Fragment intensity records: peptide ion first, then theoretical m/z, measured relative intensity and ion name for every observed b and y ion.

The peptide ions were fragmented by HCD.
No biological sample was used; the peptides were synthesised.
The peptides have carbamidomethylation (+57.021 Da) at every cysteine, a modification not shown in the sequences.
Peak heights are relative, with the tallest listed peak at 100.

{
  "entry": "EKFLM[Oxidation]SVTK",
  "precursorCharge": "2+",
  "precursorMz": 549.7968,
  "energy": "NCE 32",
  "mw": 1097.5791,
  "msms": [[147.113,23,"y1"],[248.160,37,"y2"],[258.145,10,"b2"],[347.229,7,"y3"],[347.694,1,"y6++"],[405.213,20,"b3"],[421.228,4,"y7++"],[434.261,30,"y4"],[485.276,25,"y8++"],[518.297,11,"b4"],[581.296,38,"y5"],[665.333,1,"b5"],[694.380,50,"y6"],[841.449,100,"y7"],[851.433,4,"b7"],[952.481,2,"b8"],[969.544,1,"y8"]]
}

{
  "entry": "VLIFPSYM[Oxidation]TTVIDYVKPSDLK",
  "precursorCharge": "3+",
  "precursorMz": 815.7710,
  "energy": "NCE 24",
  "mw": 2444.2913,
  "msms": [[147.113,1,"y1"],[213.160,42,"b2"],[260.197,10,"y2"],[326.244,36,"b3"],[473.312,9,"b4"],[475.271,1,"y8++"],[532.785,1,"y9++"],[559.309,6,"y5"],[570.365,1,"b5"],[589.327,1,"y10++"],[638.861,1,"y11++"],[657.397,1,"b6"],[687.404,3,"y6"],[689.385,1,"y12++"],[739.909,1,"y13++"],[786.472,1,"y7"],[813.426,2,"y14++"],[820.460,1,"b7"],[894.958,3,"y15++"],[938.474,5,"y16++"],[949.535,2,"y8"],[987.000,100,"y17++"],[1060.535,38,"y18++"],[1064.562,3,"y9"],[1093.558,1,"b19++"],[1117.077,15,"y19++"],[1173.619,1,"y20++"],[1177.646,3,"y10"],[1276.715,1,"y11"],[1377.762,1,"y12"],[1478.810,1,"y13"],[1625.845,1,"y14"]]
}

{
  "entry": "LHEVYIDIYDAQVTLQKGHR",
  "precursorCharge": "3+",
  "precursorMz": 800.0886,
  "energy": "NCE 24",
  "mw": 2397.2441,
  "msms": [[175.119,9,"y1"],[251.150,79,"b2"],[369.199,10,"y3"],[380.193,29,"b3"],[479.261,20,"b4"],[569.328,7,"y10++"],[642.325,11,"b5"],[755.409,8,"b6"],[764.915,8,"y13++"],[822.429,15,"y14++"],[839.485,9,"y7"],[870.436,7,"b7"],[878.971,22,"y15++"],[960.502,59,"y16++"],[1010.037,35,"y17++"],[1074.558,100,"y18++"]]
}